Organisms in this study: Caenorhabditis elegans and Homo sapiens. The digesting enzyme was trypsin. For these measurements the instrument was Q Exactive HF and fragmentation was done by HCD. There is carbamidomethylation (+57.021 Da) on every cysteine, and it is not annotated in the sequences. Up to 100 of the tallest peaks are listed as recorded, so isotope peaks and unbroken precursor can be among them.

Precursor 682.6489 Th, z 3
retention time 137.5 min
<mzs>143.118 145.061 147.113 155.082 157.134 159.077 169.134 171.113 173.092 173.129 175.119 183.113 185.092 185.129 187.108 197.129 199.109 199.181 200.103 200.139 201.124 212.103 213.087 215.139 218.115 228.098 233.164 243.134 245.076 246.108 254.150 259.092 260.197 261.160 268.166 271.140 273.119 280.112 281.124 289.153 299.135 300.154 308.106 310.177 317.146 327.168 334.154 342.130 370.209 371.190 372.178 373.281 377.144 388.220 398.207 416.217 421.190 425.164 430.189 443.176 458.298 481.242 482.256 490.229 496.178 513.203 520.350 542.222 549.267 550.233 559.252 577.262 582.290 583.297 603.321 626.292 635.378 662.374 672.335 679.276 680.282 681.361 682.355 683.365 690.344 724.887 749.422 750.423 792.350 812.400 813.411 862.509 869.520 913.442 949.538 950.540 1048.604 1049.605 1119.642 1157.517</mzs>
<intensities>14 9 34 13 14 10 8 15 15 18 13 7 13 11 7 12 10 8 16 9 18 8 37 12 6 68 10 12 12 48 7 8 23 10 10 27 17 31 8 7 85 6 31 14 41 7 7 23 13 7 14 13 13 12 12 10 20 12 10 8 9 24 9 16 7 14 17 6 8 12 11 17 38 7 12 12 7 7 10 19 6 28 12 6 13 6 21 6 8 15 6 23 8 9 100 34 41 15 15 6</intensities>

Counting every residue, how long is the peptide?
It has 17 residues.

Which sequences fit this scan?
CFIEEIPDETMVTGNYK (confident)

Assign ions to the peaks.
y5	582.290
y1	147.113
a2	280.112
b2	308.106
y4	481.242
b3	421.190
b5	679.276
y7	812.400
y2	310.177
b4	550.233
y8	913.442
b6	792.350
y5 isotope	583.297
y10	1157.517
b5 isotope	680.282